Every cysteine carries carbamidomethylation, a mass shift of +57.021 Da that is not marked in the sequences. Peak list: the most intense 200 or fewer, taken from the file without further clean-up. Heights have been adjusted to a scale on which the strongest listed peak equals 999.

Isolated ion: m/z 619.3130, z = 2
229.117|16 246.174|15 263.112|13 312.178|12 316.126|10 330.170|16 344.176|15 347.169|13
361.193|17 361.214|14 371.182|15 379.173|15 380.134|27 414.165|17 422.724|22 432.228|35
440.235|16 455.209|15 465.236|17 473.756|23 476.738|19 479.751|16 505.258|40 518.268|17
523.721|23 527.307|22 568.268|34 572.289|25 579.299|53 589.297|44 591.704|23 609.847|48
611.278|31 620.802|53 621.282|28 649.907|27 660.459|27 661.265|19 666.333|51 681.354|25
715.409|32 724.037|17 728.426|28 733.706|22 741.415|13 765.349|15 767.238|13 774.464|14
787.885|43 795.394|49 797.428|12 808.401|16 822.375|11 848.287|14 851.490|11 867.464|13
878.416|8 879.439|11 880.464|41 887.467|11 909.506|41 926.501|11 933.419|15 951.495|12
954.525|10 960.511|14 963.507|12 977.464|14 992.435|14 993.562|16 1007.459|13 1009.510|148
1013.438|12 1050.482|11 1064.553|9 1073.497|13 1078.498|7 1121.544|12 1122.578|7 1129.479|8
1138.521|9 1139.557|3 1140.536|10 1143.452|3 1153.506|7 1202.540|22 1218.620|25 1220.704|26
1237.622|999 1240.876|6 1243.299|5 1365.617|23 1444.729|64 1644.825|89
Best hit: VEEK(hib)SFAWR (confidence 0.90)
Formula: C57H84N14O17
Monoisotopic mass: 1236.6139 Da
Error: -2.0 ppm
Protein: Antiviral innate immune response effector IFIT1 (Ifit1, Q64282)
Position in protein: 397-405
Taxon: Mus musculus
Order taken from the database: V1-E2, W8-R9
Ions assigned:
  229.117 b2
  330.170 b5^2+
  344.176 y2-NH3
  361.193 y2
  432.228 y3
  505.258 y7^2+
  572.289 b4
  579.299 y4
  666.333 y5
  880.464 y6
  1009.510 y7
  1121.544 y8-NH3
  1237.622 prec

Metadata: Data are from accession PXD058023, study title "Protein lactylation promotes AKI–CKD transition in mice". The analysed material came from Mus musculus. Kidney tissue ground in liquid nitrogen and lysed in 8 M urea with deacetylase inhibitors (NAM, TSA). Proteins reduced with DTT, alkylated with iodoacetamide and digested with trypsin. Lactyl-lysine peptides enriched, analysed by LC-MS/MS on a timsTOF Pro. Recorded for this sample: material: kidney. For digestion, trypsin was used. Data were collected on timsTOF Pro. These are deconvoluted peaks, so an ion of higher charge, the precursor included, can appear at its 1+ m/z.